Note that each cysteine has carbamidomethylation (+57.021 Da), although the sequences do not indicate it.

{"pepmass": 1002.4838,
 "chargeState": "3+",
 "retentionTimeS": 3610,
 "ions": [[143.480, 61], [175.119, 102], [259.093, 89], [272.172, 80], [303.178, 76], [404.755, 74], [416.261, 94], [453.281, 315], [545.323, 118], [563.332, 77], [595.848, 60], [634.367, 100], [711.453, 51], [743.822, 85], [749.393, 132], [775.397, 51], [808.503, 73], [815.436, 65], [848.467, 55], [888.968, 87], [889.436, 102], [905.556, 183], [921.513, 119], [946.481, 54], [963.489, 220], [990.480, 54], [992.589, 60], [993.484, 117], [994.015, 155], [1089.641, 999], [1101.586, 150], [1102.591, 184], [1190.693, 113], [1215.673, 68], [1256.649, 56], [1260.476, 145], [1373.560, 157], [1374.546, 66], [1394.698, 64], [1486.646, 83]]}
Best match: [Dimethyl]-QVEEEDEEDELIEEATPSPPPIVVQR, tentative
Neutral mass: 3004.430 Da
Ions assigned:
y10: 1089.641
y8^2: 453.281
y8: 905.556
b11: 1373.560
b10: 1260.476
y10^2: 545.323
y11: 1190.693
y1: 175.119
int EE: 259.093
b12: 1486.646
y2: 303.178
y7^2: 404.755
y7: 808.503
y9: 992.589
y11^2: 595.848
y6: 711.453

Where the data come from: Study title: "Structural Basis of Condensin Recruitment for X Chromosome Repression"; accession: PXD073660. Sample source (organism): Caenorhabditis elegans. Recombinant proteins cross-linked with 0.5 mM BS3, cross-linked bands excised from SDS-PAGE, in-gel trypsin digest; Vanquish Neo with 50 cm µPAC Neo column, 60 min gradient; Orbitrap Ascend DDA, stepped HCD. Conditions of this sample: treatment: BS3 cross-linking; dose: 0.5 mM BS3; extract: in-gel trypsin digest of cross-linked bands. The proteins had been digested by trypsin. Mass spectrometer used: Orbitrap Ascend.